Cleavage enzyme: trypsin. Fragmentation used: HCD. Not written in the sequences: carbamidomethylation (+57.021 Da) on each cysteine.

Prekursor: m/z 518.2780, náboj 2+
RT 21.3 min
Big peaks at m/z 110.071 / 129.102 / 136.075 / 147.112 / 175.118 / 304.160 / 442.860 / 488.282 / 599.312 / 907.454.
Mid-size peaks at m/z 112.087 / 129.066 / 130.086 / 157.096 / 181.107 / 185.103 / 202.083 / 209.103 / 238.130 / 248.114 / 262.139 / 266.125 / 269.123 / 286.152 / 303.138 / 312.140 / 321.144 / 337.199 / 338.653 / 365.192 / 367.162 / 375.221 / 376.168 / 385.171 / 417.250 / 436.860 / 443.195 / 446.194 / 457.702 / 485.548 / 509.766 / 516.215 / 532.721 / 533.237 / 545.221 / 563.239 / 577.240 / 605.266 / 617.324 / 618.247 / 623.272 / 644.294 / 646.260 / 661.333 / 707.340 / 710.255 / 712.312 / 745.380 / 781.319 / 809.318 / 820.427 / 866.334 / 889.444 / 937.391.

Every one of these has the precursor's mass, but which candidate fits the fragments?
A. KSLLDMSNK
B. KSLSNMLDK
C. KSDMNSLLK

B, i.e. KSLSNMLDK. Matched b and y ions: 5 for A, 8 for B and 4 for C.

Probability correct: 0.99
Annotation: y1 147.112, y2 262.139, y3 375.221, y6 707.340, y7 820.427, y8 907.454, b6 661.333, b8 889.444, y1-H2O 129.102, y1-NH3 130.086, precursor-NH3 2+ 509.766